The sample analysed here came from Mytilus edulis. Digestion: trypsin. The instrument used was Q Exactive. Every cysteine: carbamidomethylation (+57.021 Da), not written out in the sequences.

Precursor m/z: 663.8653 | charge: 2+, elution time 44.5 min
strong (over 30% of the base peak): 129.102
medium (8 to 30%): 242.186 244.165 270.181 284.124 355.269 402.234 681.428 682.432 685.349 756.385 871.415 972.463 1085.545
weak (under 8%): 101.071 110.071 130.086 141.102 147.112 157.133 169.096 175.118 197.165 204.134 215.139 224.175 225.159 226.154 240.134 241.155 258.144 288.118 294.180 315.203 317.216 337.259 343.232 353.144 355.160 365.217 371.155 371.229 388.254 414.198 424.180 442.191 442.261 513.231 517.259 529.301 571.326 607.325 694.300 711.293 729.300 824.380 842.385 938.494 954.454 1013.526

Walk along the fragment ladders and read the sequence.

Precursor neutral mass is 1325.716 Da (m/z 663.8653, charge state 2+).

The y series is read from the C-terminus and starts from water plus a proton (19.018):
y1 147.112: +128.094 = K
y2 244.165: +97.053 = P
y3 315.203: +71.038 = A
y4 402.234: +87.031 = S
y5 517.259: +115.025 = D
y7 685.349: +168.090 = a gap that could be A + P
y8 756.385: +71.036 = A
y9 871.415: +115.030 = D
y10 972.463: +101.048 = T
y11 1085.545: +113.082 = L/I
MH+ minus the last y ion: 241.18 = a gap that could be K + L/I

From the N-terminus, the b series, with one proton (1.007) as its origin:
b2 242.186: +241.179 = a gap that could be K + L/I
b3 355.269: +113.083 = L/I

Together the steps give [241.179 Da]LTDA[168.090 Da]DSAPK, with each open stretch written as its mass. L stands for leucine or isoleucine, which have the same mass.

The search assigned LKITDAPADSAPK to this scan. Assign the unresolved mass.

The gap of 241.179 is LK, calculated 241.179.
The gap of 168.090 is PA, calculated 168.090.
The peptide's calculated mass is 1325.719 Da.

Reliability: 0.99
Peak assignments: 129.102: y(1)-H2O, 972.463: y(10), 1085.545: y(11), 242.186: b(2), 244.165: y(2), 685.349: y(7), 756.385: y(8), 355.269: b(3), 402.234: y(4), 871.415: y(9), 284.124: int(DAP), 147.112: y(1), 442.191: int(PADSA), 337.259: b(3)-H2O, 130.086: y(1)-NH3, 226.154: y(2)-H2O, 607.325: y(12)++, 517.259: y(5), 141.102: int(AP-CO), 315.203: y(3), 240.134: int(APA), 288.118: int(TDA), 343.232: int(KIT), 371.155: int(PADS), 169.096: int(AP), 225.159: b(2)-NH3, 355.160: int(DAPA), 215.139: int(IT), 224.175: b(2)-H2O, 954.454: y(10)-H2O